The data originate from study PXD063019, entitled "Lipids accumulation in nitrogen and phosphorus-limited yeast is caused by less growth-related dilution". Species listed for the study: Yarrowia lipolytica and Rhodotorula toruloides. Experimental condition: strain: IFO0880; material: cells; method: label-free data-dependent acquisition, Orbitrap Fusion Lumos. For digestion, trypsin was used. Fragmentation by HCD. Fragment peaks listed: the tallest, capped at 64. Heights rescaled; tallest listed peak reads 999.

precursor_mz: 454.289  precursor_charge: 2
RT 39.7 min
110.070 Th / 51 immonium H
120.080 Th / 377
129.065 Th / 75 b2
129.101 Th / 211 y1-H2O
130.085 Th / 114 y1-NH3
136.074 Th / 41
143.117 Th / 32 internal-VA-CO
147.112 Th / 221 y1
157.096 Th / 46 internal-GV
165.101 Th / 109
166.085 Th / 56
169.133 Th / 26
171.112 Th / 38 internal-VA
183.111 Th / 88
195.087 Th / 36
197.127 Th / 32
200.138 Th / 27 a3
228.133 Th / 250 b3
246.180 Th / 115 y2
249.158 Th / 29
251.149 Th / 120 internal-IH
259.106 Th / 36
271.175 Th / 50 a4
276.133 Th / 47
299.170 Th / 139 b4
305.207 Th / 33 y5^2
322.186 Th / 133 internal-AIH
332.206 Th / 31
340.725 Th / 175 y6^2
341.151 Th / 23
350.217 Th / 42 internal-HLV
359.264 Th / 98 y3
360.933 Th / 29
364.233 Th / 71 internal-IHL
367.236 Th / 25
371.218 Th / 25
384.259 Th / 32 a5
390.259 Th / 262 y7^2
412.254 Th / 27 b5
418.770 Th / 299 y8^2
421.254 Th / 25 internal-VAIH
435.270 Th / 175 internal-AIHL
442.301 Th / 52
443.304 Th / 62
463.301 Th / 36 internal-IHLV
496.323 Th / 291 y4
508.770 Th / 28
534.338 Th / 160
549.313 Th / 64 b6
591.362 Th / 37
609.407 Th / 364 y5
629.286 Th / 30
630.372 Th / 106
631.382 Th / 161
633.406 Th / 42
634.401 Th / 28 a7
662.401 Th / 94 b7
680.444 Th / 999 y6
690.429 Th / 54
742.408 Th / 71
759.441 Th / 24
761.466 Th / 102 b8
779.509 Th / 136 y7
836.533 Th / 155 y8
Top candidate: AGVAIHLVK 0.99
Explained intensity: 74%
Bond coverage: 8 of 8
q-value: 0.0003